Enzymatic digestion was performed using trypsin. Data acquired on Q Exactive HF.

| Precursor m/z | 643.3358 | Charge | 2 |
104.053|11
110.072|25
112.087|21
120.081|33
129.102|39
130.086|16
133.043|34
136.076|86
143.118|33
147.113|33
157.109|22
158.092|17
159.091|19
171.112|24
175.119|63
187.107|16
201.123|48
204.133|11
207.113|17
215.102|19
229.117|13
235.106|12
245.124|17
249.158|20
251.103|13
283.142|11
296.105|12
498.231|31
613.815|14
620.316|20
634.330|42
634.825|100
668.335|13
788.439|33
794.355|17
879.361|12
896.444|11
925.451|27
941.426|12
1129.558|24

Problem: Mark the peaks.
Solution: 112.09 is immonium R-NH3, 157.11 is y1-H2O, 158.09 is y1-NH3, 159.09 is immonium W, 175.12 is y1, 245.12 is y2-NH3, 498.23 is b4, 634.33 is prec-H2O^2, 634.83 is prec-NH3^2, 668.34 is b6, 788.44 is y7, 925.45 is b8, 1129.56 is y10

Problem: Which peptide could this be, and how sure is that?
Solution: RPEDVAWAVSR
Reliability: secure, 99%

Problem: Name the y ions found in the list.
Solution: y1, y7 and y10.